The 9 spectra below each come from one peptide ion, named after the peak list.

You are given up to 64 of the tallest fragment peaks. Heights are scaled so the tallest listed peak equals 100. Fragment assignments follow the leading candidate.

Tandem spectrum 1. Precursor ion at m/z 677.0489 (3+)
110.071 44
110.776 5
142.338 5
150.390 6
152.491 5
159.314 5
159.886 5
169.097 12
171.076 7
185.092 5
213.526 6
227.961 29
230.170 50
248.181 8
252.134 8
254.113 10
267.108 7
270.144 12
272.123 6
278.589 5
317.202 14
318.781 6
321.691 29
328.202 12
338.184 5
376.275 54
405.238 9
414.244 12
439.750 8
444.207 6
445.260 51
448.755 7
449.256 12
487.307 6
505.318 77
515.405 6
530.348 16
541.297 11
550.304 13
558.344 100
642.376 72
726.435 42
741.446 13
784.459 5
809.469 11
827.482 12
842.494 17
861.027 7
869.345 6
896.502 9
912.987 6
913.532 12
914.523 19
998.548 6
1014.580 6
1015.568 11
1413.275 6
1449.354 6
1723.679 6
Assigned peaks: y1 376.275, y2 505.318, y3 642.376, y3 2+ 321.691, y4 741.446, y5 842.494, y6 913.532, y7 1014.580, b1 317.202, b2 445.260, b3 558.344, b5 726.435, b6 827.482, b8 1015.568, y2-H2O 487.307, y6-NH3 2+ 448.755, b6-H2O 809.469, b7-H2O 896.502, a3 530.348, PA internal 169.097, PAT-H2O internal 252.134, HE internal 267.108, PAT internal 270.144, TVH internal 338.184, H immonium 110.071, cleaved tag 230.170
Hits:
* [TMT6plex]-SQLPATSTTATVHEK[TMT6plex] - almost certain

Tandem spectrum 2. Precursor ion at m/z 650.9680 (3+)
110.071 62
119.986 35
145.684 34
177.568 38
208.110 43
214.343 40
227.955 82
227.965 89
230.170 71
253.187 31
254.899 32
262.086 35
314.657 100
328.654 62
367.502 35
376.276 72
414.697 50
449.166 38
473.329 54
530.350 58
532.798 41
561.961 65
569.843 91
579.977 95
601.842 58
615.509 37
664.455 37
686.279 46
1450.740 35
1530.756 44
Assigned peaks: y1 376.276, y2 473.329, y3 530.350, b3 2+ 328.654, b5 2+ 414.697, H immonium 110.071, cleaved tag 230.170
Hits:
* [TMT6plex]-EC[Carbamidomethyl]HATC[Carbamidomethyl]DGC[Carbamidomethyl]TGPK[TMT6plex] - highly likely

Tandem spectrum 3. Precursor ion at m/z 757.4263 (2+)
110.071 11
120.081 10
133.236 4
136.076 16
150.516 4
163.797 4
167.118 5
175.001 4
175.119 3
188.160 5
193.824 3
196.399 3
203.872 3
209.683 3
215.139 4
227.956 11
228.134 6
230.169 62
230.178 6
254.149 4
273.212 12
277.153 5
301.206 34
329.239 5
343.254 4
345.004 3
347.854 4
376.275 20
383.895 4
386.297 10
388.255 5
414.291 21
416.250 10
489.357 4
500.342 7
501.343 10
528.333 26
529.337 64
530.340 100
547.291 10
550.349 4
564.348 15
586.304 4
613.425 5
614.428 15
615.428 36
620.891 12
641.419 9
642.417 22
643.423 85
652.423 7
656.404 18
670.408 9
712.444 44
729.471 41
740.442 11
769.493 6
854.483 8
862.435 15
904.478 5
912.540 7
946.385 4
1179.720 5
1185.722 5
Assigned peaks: y1 376.275, y2 489.357, y3 652.423, y5 854.483, b1 416.250, b2 547.291, b5 862.435, a1 388.255, Y immonium 136.076, cleaved tag 230.169
Hits:
* [TMT6plex]-WMLSDYIK[TMT6plex] - highly likely

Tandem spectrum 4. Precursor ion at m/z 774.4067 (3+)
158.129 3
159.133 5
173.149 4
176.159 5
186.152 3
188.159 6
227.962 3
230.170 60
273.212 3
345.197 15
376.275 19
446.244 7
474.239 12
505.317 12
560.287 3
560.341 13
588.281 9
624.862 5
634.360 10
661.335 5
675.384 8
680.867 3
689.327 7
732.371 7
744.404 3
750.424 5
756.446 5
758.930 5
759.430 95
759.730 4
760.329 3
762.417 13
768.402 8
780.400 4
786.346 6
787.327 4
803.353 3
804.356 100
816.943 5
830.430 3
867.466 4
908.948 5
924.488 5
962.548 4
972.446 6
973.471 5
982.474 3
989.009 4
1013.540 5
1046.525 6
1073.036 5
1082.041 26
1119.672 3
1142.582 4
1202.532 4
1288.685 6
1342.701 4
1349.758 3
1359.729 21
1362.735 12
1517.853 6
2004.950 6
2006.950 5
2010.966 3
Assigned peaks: y1 376.275, y2 505.317, y3 634.360, y4 762.417, y5 1119.672, y5 2+ 560.341, y6 2+ 624.862, y7 1349.758, y7 2+ 675.384, y9 1517.853, y9 2+ 759.430, y10 2+ 816.943, y11 2+ 867.466, y12 2+ 924.488, y13 2+ 989.009, b1 345.197, b2 474.239, b3 588.281, b4 689.327, b5 804.356, b7 972.446, b9 1202.532, b10 2+ 780.400, b12 2+ 908.948, b13 2+ 973.471, y4-H2O 744.404, y9-H2O 2+ 750.424, b5-H2O 786.346, b5-NH3 787.327, a2 446.244, a3 560.287, a4 661.335, precursor-H2O 3+ 768.402, PATEK[TMT6plex] internal 756.446, cleaved tag 230.170
Hits:
* [TMT6plex]-DENTDPATEK[TMT6plex]QEEK[TMT6plex] - almost certain

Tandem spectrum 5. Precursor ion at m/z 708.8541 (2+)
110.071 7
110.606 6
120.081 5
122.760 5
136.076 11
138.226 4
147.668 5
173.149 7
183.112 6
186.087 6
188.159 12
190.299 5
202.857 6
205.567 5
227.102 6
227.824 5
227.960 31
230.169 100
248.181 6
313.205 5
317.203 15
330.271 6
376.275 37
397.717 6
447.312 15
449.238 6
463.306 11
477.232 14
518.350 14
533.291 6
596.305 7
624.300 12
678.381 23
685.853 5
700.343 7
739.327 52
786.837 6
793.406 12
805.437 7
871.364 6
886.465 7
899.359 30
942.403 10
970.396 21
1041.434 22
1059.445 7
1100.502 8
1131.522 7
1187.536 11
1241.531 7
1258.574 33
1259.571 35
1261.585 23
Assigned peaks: y1 376.275, y2 447.312, y3 518.350, y4 678.381, y5 793.406, y7 1100.502, b1 317.203, b2 477.232, b3 624.300, b4 739.327, b5 899.359, b6 970.396, b7 1041.434, a2 449.238, a3 596.305, a5 871.364, a6 942.403, precursor-NH3 2+ 700.343, F immonium 120.081, cleaved tag 230.169
Hits:
* [TMT6plex]-SC[Carbamidomethyl]FDC[Carbamidomethyl]AAK[TMT6plex] - almost certain

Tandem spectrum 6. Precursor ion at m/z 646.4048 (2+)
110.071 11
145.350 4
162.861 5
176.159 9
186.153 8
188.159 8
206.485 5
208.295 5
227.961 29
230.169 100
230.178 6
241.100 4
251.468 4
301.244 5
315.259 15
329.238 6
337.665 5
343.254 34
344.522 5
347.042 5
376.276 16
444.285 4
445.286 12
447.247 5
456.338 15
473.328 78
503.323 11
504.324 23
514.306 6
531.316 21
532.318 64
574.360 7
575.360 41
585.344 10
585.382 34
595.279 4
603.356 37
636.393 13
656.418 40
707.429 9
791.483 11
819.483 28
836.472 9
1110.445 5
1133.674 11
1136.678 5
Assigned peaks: y1 376.276, y2 473.328, y3 636.393, y4 707.429, y5 836.472, b1 343.254, b2 456.338, b3 585.382, b4 656.418, b5 819.483, a1 315.259, a5 791.483, cleaved tag 230.169
Hits:
* [TMT6plex]-LLEAYPK[TMT6plex] - almost certain

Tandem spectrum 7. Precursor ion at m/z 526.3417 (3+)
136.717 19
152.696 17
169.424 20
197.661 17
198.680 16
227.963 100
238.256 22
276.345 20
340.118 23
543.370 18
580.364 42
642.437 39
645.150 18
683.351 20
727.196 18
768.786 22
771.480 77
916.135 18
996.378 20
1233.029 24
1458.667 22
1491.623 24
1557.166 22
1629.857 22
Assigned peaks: y3 580.364, b3 543.370, b4 642.437, b5 771.480
Hits:
* [TMT6plex]-LSLVEILGFK[TMT6plex] - highly likely

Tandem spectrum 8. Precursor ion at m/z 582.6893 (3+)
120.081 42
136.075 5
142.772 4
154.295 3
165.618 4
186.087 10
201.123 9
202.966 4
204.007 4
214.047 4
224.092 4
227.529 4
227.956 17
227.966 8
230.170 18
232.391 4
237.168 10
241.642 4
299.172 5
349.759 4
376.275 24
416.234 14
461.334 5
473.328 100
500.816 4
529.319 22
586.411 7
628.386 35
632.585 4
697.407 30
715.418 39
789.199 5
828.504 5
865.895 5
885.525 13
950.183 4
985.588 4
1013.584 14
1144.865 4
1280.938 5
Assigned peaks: y1 376.275, y2 473.328, y2 2+ 237.168, y3 586.411, b2 416.234, b3 529.319, b4 628.386, b5 715.418, b6 828.504, b7 885.525, b8 1013.584, b5-H2O 697.407, a8 985.588, GQ internal 186.087, SI internal 201.123, IGQ internal 299.172, F immonium 120.081, cleaved tag 230.170
Hits:
* [TMT6plex]-ADLVSIGQFIPK[TMT6plex] - almost certain

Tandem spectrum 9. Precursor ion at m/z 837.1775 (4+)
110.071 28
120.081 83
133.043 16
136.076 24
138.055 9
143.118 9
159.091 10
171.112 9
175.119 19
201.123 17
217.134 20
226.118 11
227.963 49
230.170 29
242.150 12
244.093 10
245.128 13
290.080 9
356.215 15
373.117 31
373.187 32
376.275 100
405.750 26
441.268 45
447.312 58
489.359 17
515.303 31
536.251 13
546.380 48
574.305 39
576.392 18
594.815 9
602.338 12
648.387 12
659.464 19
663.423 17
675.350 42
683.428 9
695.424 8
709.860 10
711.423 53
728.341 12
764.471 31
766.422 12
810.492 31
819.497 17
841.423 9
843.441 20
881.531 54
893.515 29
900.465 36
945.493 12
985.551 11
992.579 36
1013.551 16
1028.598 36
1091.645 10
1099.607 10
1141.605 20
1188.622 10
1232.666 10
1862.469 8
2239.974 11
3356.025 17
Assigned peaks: y1 376.275, y2 447.312, y3 546.380, y4 659.464, y5 819.497, b3 574.305, b4 675.350, b6 843.441, b7 900.465, b8 1013.551, b9 1141.605, b2-H2O 441.268, a8 985.551, PAG internal 226.118, AGL internal 242.150, PFQ internal 373.187, PFQY internal 536.251, F immonium 120.081, C(cam) immonium 133.043, Y immonium 136.076, cleaved tag 230.170
Hits:
* [TMT6plex]-TQDTPAGLQFENNAPFQYFQC[Carbamidomethyl]LVAK[TMT6plex] - highly likely

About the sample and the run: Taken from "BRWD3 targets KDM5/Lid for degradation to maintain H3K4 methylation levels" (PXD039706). Organism of origin: Drosophila melanogaster. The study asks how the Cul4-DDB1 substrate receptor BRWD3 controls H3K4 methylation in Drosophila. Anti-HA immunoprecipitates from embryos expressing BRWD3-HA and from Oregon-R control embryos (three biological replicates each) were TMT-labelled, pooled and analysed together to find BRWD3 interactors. Recorded for this sample: material: embryos; time: 18-24 h after egg laying; extract: anti-HA immunoprecipitation; mixed conditions: BRWD3-HA IP and Oregon-R control IP, 3 replicates each. The protease used was trypsin. Note that the data were acquired on Orbitrap Fusion with HCD fragmentation.